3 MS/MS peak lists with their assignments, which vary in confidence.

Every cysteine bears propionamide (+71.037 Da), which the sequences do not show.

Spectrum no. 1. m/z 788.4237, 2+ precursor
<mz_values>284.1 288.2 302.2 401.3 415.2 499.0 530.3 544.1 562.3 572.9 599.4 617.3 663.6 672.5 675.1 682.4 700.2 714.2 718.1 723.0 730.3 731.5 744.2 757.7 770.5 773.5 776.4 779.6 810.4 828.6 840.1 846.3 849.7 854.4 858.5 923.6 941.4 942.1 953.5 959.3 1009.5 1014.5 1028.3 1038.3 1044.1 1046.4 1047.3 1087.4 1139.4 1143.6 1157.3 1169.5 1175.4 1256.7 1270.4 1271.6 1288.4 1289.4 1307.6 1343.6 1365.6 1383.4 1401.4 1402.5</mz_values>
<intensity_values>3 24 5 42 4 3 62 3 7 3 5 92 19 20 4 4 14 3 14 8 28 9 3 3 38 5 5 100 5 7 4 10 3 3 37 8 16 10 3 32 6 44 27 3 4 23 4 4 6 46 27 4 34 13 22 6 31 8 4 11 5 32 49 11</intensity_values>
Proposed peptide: unknown
Precursor neutral mass: 1574.833 Da

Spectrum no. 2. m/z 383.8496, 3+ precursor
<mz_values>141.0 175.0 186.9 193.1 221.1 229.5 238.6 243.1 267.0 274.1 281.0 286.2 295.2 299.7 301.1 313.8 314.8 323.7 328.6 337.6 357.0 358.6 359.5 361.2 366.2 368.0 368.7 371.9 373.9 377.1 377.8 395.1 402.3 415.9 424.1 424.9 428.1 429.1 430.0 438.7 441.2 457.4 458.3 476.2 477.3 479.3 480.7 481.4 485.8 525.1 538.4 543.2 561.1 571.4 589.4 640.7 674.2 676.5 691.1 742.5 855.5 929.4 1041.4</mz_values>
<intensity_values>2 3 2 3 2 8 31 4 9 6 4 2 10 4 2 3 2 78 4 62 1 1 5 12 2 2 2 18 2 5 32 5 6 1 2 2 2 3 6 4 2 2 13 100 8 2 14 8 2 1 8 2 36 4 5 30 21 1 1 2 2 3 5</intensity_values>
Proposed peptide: YHEMLN(deam)SVR (very strong, 99%)
PTMs: deamidation on N6
Calculated monoisotopic mass: 1148.5284 Da
Mass error: -1.3 ppm
Protein's organism: Homo sapiens
Precursor neutral mass: 1148.527 Da
Stretches of unproven order: Y1-H2, E3-M4
Fragment assignments:
mz,ion
175.0,y_1
229.5,y_4-18^2
238.6,y_4^2
274.1,y_2
281.0,b_4^2
295.2,y_5^2
301.1,b_2
328.6,b_5-18^2
337.6,b_5^2
361.2,y_3
377.8,precursor-18^3
395.1,b_6^2
438.7,b_7^2
458.3,y_4-18
476.2,y_4
477.3,y_4 iso1
561.1,b_4
674.2,b_5

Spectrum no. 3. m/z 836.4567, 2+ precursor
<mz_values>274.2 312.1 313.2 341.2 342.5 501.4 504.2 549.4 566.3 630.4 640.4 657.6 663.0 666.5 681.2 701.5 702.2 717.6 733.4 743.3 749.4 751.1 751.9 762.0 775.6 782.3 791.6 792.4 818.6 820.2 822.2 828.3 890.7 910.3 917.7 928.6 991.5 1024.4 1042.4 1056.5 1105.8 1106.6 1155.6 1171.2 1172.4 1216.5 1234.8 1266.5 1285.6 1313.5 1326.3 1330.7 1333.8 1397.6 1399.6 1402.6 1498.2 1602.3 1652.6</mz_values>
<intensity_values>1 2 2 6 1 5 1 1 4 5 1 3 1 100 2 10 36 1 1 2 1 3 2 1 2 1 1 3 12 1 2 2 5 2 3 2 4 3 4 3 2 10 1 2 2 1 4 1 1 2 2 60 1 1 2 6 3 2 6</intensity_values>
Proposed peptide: GLVAPQN(deam)TFLENIVR (very strong, 98%)
PTMs: deamidation on N7
Calculated monoisotopic mass: 1670.8992 Da
Mass error: -0.2 ppm
Precursor neutral mass: 1670.899 Da
Stretches of unproven order: G1-V3, F9-L10, N12-R15
Fragment assignments:
mz,ion
341.2,b_4
501.4,y_4
566.3,b_6
630.4,y_5
666.5,y_11^2
702.2,y_12^2
890.7,y_7
991.5,y_8
1024.4,b_10-18
1042.4,b_10
1106.6,y_9
1234.8,y_10
1402.6,y_12

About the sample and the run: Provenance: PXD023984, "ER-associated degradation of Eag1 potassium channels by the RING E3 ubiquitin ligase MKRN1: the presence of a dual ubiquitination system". The biological source of the sample is Homo sapiens. The study examines how the E3 ubiquitin ligase MKRN1 controls ER-associated degradation of the Eag1 (KCNH1) potassium channel. For mass spectrometry, Eag1 was overexpressed in HEK293T cells treated with the proteasome inhibitor MG132 and immunoprecipitated. Gel bands of differently glycosylated Eag1 forms, with or without PNGase F treatment, were analysed to characterise these forms. Digestion protease: trypsin. Expect fragment mass errors of up to 0.5 m/z.